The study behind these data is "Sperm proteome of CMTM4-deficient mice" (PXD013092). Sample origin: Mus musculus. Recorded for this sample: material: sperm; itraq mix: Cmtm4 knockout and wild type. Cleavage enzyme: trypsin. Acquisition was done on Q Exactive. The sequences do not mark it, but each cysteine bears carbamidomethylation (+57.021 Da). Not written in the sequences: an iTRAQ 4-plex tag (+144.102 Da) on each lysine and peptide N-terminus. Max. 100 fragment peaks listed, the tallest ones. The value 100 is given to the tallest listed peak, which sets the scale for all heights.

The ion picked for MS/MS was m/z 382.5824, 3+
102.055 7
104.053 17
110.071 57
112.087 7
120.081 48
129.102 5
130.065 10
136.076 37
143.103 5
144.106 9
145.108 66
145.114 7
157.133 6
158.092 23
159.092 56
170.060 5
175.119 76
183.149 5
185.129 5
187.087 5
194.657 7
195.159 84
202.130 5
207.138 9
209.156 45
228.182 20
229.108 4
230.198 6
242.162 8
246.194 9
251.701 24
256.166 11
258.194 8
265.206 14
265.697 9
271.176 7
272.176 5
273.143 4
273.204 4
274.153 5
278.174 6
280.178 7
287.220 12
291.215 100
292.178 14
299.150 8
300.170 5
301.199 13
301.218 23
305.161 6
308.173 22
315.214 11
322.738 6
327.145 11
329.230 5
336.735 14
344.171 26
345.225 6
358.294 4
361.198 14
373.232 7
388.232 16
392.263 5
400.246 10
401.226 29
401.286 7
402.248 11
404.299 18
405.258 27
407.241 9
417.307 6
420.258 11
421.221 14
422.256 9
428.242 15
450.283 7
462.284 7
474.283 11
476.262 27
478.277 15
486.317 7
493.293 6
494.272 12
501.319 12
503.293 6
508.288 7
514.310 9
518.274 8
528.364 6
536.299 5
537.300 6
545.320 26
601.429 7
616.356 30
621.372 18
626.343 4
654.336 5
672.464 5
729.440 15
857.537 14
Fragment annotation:
y1 +R: 175.119
y2 +W: 361.198
y3 +L: 474.283
y4 +A: 545.320
y5 +A: 616.356
y6 +I: 729.440
b1 +K: 417.307
b1 2+: 209.156
b2 2+ +I: 265.697
b3 +A: 601.429
b3 2+: 301.218
b4 +A: 672.464
b4 2+: 336.735
b6 2+ +LW: 486.317
y1-NH3: 158.092
y2-NH3: 344.171
y5-NH3 2+: 300.170
int. IAA: 256.166
imm R-NH3: 112.087
imm W: 159.092
tag ion: 145.108
Sequence: KIAALWR
Chance of being right: 0.99
Modified residues: only the fixed ones; Formula: C49[13C]6H92N14[15N]2O10; Calculated mass: 1144.7324 Da; Mass error: -6.2 ppm; Matched intensity: 32%; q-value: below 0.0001; Source protein: Transcription factor A, mitochondrial (Tfam, P40630); Residues: 82-88; Neutral mass: 1144.725 Da; Order not fixed by the main ion series: none